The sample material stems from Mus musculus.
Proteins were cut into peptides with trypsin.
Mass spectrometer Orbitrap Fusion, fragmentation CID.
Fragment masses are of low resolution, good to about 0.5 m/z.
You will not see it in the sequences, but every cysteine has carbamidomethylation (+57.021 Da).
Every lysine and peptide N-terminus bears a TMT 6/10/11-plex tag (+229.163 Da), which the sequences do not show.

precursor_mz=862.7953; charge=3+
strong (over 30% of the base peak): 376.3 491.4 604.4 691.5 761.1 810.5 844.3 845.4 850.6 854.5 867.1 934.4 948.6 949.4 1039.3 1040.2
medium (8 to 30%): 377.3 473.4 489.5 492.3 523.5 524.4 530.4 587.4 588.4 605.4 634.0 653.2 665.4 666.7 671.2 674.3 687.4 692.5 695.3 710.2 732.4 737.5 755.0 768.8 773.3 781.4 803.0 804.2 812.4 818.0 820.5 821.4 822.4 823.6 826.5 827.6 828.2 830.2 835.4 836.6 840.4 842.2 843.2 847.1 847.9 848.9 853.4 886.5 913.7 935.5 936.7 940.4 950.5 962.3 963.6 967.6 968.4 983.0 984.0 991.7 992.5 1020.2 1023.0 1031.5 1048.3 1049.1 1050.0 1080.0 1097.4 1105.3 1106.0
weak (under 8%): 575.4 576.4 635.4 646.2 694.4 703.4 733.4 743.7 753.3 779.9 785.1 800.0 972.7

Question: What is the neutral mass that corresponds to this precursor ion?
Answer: A neutral mass of 2585.364 Da follows from (m/z − 1.00728) × 3.

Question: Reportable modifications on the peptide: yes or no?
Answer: Yes. Reportable: oxidation on M2.

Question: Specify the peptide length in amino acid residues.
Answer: Residues: 18.

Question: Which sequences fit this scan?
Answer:
1. DM[+15.9949]ESLLPLMNMVIYSIDK (98%)

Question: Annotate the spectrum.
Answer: y1 376.3; y1 isotope 377.3; y2 491.4; y3-NH3 587.4; y3 604.4; y3 isotope 605.4; y4 691.5; y4 isotope 692.5; b10 2+ 695.3; b11 2+ 761.1; b12 2+ 810.5; b5 821.4; y5 854.5; b13 2+ 867.1; b6 934.4; b6 isotope 935.5; y14 2+ 940.4; b14 2+ 948.6; y6 967.6; y6 isotope 968.4; b7 1031.5; y16 2+ 1048.3

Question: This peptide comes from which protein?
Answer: PAT complex subunit CCDC47 (Ccdc47, Q9D024), residues 375 to 392.

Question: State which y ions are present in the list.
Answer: y1, y2, y3, y4, y5, y6, y14 and y16.

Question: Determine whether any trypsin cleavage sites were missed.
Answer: Missed cleavages: none.